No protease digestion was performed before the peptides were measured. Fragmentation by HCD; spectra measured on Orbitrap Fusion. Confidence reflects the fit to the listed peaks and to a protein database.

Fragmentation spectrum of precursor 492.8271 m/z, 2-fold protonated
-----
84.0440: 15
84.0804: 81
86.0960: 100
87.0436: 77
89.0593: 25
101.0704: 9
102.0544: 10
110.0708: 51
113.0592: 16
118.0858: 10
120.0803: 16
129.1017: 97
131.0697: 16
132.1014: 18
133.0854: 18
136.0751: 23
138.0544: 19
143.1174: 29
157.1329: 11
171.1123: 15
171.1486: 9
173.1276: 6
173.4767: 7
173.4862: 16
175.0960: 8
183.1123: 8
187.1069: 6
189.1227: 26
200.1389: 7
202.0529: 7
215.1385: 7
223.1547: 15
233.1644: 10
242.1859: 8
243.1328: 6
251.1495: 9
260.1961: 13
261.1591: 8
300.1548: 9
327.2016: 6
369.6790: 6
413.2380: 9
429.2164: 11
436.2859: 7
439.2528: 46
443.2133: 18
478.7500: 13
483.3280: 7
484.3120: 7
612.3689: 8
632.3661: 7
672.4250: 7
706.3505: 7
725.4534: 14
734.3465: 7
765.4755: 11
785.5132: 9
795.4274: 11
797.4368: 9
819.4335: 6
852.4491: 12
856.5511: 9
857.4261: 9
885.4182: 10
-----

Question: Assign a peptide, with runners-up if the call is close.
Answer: KAIGLEIKL - very strong, 98%

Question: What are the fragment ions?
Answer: y1+ = 132.1014, y2+ = 260.1961, y6+ = 672.4250, y7+ = 785.5132, y8+ = 856.5511, b2+ = 200.1389, b5+ = 483.3280, b6+ = 612.3689, b7+ = 725.4534, y2-H2O+ = 242.1859, b2-NH3+ = 183.1123, b5-H2O++ = 233.1644, p-NH3++ = 484.3120, E-H2O immonium = 84.0440, K-NH3 immonium = 84.0804, L/I immonium = 86.0960, E immonium = 102.0544